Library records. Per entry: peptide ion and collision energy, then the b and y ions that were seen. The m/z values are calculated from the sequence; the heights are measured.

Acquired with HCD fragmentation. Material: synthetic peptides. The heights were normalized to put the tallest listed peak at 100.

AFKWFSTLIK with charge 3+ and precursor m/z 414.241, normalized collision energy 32
  147.113/100% y(1)
  187.144/28% y(3)²⁺
  219.113/17% b(2)
  237.668/2% y(4)²⁺
  260.197/96% y(2)
  267.147/4% b(4)²⁺
  347.208/8% b(3)
  373.281/48% y(3)
  384.197/2% b(6)²⁺
  474.329/56% y(4)
  511.805/23% y(8)²⁺
  533.287/29% b(4)
  561.361/78% y(5)
  585.340/3% y(9)²⁺
  680.355/11% b(5)
  708.429/51% y(6)
  767.388/2% b(6)
  868.435/2% b(7)
  894.508/76% y(7)
  1022.603/2% y(8)

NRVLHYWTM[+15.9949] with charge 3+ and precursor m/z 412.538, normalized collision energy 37
  166.053/33% y(1)
  267.101/4% y(2)
  271.151/54% b(2)
  310.685/40% b(5)²⁺
  370.220/48% b(3)
  392.217/6% b(6)²⁺
  483.304/100% b(4)
  535.780/3% b(8)²⁺
  620.363/72% b(5)
  783.426/14% b(6)

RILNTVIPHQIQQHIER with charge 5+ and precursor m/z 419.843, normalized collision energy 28
  175.119/11% y(1)
  270.192/38% b(2)
  277.656/7% y(4)²⁺
  299.687/2% b(5)²⁺
  304.162/7% y(2)
  383.277/23% b(3)
  396.879/40% y(9)³⁺
  405.714/4% y(6)²⁺
  417.246/13% y(3)
  429.230/100% y(10)³⁺
  462.257/8% y(7)²⁺
  466.925/15% y(11)³⁺
  497.319/27% b(4)
  526.286/12% y(8)²⁺
  554.305/11% y(4)
  560.322/2% b(14)³⁺
  594.815/30% y(9)²⁺
  598.367/14% b(5)
  643.342/39% y(10)²⁺
  682.363/7% y(5)
  699.884/5% y(11)²⁺
  810.422/8% y(6)
  923.506/9% y(7)
  1051.564/9% y(8)

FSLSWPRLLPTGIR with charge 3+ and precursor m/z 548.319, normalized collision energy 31
  175.119/4% y(1)
  235.108/17% b(2)
  272.166/3% y(5)²⁺
  446.272/1% y(4)
  511.827/20% y(9)²⁺
  543.325/17% y(5)
  604.867/20% y(10)²⁺
  648.383/79% y(11)²⁺
  656.409/2% y(6)
  704.925/100% y(12)²⁺
  748.441/94% y(13)²⁺
  987.541/2% b(8)
  1100.625/1% b(9)

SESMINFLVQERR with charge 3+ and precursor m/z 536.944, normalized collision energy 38
  166.114/4% y(2)²⁺
  175.119/30% y(1)
  217.082/53% b(2)
  294.664/1% y(4)²⁺
  304.114/15% b(3)
  331.220/20% y(2)
  344.198/3% y(5)²⁺
  400.741/6% y(6)²⁺
  460.263/2% y(3)
  474.275/15% y(7)²⁺
  531.296/41% y(8)²⁺
  587.838/45% y(9)²⁺
  653.358/22% y(10)²⁺
  687.390/6% y(5)
  696.874/100% y(11)²⁺
  761.396/4% y(12)²⁺
  800.474/3% y(6)
  947.542/2% y(7)
  1061.585/3% y(8)

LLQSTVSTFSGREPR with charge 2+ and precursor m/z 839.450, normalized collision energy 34
  175.119/27% y(1)
  227.175/10% b(2)
  272.172/100% y(2)
  355.234/12% b(3)
  543.314/4% b(5)
  662.336/6% y(12)²⁺
  726.365/22% y(13)²⁺
  782.908/6% y(14)²⁺
  848.437/5% y(7)
  949.485/4% y(8)
  1036.517/12% y(9)
  1135.585/4% y(10)
  1236.633/5% y(11)
  1277.685/5% b(12)
  1323.665/8% y(12)
  1406.727/51% b(13)